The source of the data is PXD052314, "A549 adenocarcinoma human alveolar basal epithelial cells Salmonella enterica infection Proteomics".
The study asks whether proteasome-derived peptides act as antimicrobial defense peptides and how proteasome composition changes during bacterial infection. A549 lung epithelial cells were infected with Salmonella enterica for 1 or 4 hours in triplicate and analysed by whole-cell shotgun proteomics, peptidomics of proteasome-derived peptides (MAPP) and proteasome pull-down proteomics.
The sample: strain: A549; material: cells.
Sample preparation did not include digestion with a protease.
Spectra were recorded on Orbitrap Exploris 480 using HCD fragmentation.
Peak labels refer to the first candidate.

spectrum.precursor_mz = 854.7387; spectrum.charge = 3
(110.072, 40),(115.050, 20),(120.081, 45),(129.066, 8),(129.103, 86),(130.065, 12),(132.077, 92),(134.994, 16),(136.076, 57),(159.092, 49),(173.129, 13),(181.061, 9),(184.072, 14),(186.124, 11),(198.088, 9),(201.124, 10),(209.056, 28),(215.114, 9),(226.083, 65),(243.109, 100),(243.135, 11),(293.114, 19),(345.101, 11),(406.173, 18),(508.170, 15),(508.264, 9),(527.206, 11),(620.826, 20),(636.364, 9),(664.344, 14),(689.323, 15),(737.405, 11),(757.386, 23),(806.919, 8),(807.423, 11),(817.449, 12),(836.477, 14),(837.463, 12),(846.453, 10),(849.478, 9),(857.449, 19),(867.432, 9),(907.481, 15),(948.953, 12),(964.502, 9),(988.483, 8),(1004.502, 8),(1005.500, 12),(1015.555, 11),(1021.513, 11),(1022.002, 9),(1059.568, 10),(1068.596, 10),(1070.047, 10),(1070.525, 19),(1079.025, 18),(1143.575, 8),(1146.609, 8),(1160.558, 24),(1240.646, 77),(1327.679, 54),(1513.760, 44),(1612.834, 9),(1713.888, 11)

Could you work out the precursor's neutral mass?
Multiplying (m/z − 1.00728) by 3 gives a neutral mass of 2561.194 Da.

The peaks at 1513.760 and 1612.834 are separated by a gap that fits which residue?
The match is valine (V): gap 99.074, residue mass 99.068.

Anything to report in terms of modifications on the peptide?
Modifications to report: none.

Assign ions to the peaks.
689.323  y5
508.264  y8²⁺
1240.646  y10
620.826  y10²⁺
1327.679  y11
664.344  y11²⁺
1513.760  y12
757.386  y12²⁺
1612.834  y13
806.919  y13²⁺
1713.888  y14
857.449  y14²⁺
964.502  y16²⁺
1021.513  y17²⁺
1079.025  y18²⁺
1160.558  y19²⁺
243.109  b2
406.173  b3
293.114  y2-H2O
1070.525  y18-NH3²⁺
226.083  b2-NH3
215.114  a2
173.129  internal VT-CO
201.124  internal VT
243.135  internal IE
508.170  internal YDND
110.072  immonium H
136.076  immonium Y
159.092  immonium W
807.423  y13²⁺ 13C

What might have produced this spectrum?
NQYDNDVTVWSPQGRIHQIEY
How sure: firm, 99%